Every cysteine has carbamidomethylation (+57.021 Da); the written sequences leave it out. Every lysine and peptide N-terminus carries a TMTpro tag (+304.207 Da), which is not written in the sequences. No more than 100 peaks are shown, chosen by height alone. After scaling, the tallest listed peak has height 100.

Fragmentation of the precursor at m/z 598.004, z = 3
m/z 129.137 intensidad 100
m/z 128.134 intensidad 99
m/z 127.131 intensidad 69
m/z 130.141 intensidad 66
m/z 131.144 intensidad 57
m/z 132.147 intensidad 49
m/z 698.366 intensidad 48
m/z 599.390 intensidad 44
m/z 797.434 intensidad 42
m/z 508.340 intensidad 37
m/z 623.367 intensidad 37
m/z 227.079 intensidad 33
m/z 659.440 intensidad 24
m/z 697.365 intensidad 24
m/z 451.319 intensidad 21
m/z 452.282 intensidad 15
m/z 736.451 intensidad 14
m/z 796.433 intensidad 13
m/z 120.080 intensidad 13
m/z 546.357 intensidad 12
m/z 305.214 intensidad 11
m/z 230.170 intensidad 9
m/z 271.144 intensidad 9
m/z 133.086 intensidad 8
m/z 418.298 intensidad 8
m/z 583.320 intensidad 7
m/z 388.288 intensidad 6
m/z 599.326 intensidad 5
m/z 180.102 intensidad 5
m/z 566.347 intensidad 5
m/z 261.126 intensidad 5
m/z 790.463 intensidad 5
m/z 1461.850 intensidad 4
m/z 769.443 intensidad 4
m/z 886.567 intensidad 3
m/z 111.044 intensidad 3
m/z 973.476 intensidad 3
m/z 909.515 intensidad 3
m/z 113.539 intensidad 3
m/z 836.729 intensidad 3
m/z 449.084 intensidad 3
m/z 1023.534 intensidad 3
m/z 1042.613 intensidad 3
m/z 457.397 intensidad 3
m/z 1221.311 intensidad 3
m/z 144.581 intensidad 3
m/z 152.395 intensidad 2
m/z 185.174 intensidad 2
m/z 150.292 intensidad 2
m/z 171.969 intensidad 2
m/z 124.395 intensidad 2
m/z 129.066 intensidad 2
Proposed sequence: FMNVLM[Oxidation]LDGK
Probability correct: 99%
Not ruled out: none close
Modifications: oxidation on M6 | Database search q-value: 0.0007 | Residues the ladder does not order: none
Assignments: 451.319 y_1; 508.340 y_2; 623.367 y_3; 736.451 y_4; 452.282 b_1; 583.320 b_2; 697.365 b_3; 796.433 b_4; 909.515 b_5; 120.080 imm F; 305.214 cleaved tag; 127.131 reporter ion; 128.134 reporter ion; 129.137 reporter ion; 130.141 reporter ion; 131.144 reporter ion; 132.147 reporter ion

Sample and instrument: Proteins were digested with trypsin. The instrument was Orbitrap Exploris 480. The peak lists were processed by MaxQuant, which moves fragments of known charge to their 1+ m/z.